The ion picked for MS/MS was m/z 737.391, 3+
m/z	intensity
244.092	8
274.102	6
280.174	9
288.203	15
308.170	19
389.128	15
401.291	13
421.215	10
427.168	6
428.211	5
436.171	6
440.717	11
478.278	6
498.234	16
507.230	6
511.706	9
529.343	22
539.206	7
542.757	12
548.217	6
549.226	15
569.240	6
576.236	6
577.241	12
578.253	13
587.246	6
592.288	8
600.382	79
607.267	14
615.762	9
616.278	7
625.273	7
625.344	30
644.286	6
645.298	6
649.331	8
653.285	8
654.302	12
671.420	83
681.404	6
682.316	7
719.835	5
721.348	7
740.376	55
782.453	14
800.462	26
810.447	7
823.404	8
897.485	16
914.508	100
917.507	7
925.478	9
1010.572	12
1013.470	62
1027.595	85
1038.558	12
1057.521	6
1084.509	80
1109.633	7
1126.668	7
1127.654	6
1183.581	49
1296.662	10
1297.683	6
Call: H[+57.0215]ILGFDTGDAVLNEAAQILR
Estimated probability: 40%
Not ruled out: [+57.0215]-HILGFDTGDAVLNEAAQILR - 30%; something unlisted - 30%
These differ only in where the modification sits.
Fragment annotation (first sequence): 288.203 -> y2, 401.291 -> y3, 529.343 -> y4, 600.382 -> y5, 671.420 -> y6, 800.462 -> y7, 914.508 -> y8, 1027.595 -> y9, 1126.668 -> y10, 308.170 -> b2, 478.278 -> b4, 625.344 -> b5, 740.376 -> b6, 421.215 -> b7^2, 1013.470 -> b9, 507.230 -> b9^2, 1084.509 -> b10, 542.757 -> b10^2, 1183.581 -> b11, 592.288 -> b11^2, 1296.662 -> b12, 782.453 -> y7-18, 897.485 -> y8-17, 1010.572 -> y9-17, 1109.633 -> y10-17, 823.404 -> b7-18, 440.717 -> b8-18^2, 498.234 -> b9-18^2, 280.174 -> a2, 244.092 -> internal NE, 274.102 -> internal DTG, 389.128 -> internal DTGD, 428.211 -> internal LNEA

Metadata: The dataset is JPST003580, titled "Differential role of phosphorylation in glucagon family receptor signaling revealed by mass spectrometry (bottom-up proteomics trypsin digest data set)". The sample derives from Homo sapiens. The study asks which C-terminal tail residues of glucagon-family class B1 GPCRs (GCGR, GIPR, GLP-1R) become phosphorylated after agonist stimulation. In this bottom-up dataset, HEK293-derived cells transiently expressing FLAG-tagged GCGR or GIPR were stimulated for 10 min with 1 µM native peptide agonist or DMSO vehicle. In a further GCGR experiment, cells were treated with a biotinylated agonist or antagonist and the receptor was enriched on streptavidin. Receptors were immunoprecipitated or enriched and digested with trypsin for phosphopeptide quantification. Experimental condition: strain: FreeStyle 293-F; material: cells; treatment: biotinylated GCGR agonist; dose: 1 µM; time: 10 min. Proteolysis: trypsin.